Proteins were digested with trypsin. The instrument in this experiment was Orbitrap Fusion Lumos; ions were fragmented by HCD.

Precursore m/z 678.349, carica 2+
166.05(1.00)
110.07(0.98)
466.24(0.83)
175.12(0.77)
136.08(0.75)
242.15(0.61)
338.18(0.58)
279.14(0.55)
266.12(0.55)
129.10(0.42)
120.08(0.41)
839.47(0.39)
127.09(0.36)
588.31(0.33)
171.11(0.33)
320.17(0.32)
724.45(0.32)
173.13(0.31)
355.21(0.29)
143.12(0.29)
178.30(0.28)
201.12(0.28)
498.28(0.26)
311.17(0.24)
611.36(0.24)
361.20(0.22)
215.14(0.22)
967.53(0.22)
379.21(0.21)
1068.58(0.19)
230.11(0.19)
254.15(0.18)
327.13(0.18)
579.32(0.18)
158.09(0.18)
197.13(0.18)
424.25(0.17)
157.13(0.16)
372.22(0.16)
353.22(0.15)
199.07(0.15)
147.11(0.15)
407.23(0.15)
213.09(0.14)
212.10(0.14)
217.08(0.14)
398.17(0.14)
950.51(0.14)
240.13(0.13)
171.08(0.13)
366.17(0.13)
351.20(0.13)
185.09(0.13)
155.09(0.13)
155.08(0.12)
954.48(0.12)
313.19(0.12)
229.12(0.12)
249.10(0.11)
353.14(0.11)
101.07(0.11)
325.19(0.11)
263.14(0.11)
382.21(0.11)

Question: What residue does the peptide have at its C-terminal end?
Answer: Arginine, i.e. R.

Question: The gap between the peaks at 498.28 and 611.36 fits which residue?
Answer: The match is leucine or isoleucine (L/I): gap 113.08, residue mass 113.08.

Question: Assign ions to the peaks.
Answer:
175.12	y1 +R
498.28	y4 +SHV
611.36	y5 +L
724.45	y6 +L
839.47	y7 +D
967.53	y8 +Q
1068.58	y9 +T
217.08	b2 +ES
158.09	y1-NH3
950.51	y8-NH3
199.07	b2-H2O
320.17	internal LSH-H2O
338.18	internal LSH
101.07	imm. Q
110.07	imm. H

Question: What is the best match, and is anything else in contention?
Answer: ESATQDLLSHVR, probability 99%